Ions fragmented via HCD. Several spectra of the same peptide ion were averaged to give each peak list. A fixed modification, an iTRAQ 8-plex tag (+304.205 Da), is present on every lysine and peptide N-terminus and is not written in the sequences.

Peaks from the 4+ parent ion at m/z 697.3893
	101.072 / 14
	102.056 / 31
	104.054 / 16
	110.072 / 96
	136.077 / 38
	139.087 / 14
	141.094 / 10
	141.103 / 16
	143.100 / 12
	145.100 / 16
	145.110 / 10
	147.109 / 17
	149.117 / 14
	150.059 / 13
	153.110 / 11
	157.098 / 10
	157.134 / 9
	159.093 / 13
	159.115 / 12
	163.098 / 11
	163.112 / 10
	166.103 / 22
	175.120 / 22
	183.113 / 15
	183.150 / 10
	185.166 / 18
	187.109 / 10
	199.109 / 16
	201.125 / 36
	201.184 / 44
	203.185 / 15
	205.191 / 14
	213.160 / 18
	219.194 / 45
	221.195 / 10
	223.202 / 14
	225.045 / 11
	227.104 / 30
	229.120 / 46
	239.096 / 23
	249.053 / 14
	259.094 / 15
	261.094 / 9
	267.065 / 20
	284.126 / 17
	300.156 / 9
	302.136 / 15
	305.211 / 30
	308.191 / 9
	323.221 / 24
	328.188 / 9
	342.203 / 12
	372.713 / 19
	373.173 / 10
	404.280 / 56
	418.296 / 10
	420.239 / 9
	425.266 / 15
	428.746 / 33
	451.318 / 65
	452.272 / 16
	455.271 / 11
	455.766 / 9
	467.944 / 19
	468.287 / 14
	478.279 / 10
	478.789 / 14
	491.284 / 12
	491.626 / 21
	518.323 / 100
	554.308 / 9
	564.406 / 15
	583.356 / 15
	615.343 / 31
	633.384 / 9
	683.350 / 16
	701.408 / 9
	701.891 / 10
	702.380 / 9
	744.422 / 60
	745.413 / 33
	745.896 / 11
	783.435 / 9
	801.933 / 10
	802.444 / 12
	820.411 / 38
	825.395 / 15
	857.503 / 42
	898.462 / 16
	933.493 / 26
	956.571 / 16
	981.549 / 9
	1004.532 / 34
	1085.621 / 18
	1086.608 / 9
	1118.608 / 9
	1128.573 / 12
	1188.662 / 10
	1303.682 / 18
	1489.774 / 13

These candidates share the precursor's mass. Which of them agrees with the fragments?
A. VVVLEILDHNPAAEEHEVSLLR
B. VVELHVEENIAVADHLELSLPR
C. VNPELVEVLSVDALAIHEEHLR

C fits best. How many b and y ions match? 3 for A, 2 for B and 20 for C.

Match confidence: 0.99
Marked peaks:
imm(E): 102.056
imm(H): 110.072
y1: 175.120
internal-SVD-H2O: 284.126
internal-DAL: 300.156
internal-SVD: 302.136
intact tag: 305.211
internal-VEV: 328.188
internal-ELV: 342.203
internal-SVDA: 373.173
b1: 404.280
y3: 425.266
b2: 518.323
y4: 554.308
y5: 683.350
y12^2: 701.891
b4: 744.422
y13^2: 745.413
y14^2: 801.933
y14^2+i: 802.444
y6: 820.411
b5: 857.503
y7: 933.493
b6: 956.571
y8: 1004.532
b7: 1085.621
y19^2: 1086.608
y10: 1188.662
y11: 1303.682
y13: 1489.774